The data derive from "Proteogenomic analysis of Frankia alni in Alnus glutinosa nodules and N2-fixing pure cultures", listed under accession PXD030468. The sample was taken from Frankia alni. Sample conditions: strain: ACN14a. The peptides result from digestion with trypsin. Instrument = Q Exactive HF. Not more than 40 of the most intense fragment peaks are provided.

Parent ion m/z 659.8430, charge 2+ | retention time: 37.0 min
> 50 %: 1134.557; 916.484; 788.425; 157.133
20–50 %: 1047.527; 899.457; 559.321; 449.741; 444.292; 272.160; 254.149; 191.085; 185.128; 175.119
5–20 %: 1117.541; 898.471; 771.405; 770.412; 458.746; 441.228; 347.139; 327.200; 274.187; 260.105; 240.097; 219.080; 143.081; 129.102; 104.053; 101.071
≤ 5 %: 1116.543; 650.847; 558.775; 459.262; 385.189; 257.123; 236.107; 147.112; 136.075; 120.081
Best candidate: AISMQQTDGLVR
Posterior probability: 99%
Error: +0.3 ppm; Matched intensity: 90%; Bond coverage: 8 of 11; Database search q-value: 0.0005; Taxon: Frankia alni
Ion assignments: 101.071 -> Imm-Q, 104.053 -> Imm-M, 157.133 -> a2, 175.119 -> y1, 185.128 -> b2, 191.085 -> internal SM-CO, 219.080 -> internal SM, 254.149 -> b3-H2O, 257.123 -> internal QQ, 260.105 -> internal MQ, 272.160 -> b3, 274.187 -> y2, 347.139 -> internal SMQ, 385.189 -> b4-H2O, 444.292 -> y4, 449.741 -> y8-H2O²⁺, 458.746 -> y8²⁺, 558.775 -> y10-H2O²⁺, 559.321 -> y5, 770.412 -> y7-H2O, 771.405 -> y7-NH3, 788.425 -> y7, 898.471 -> y8-H2O, 899.457 -> y8-NH3, 916.484 -> y8, 1047.527 -> y9, 1116.543 -> y10-H2O, 1134.557 -> y10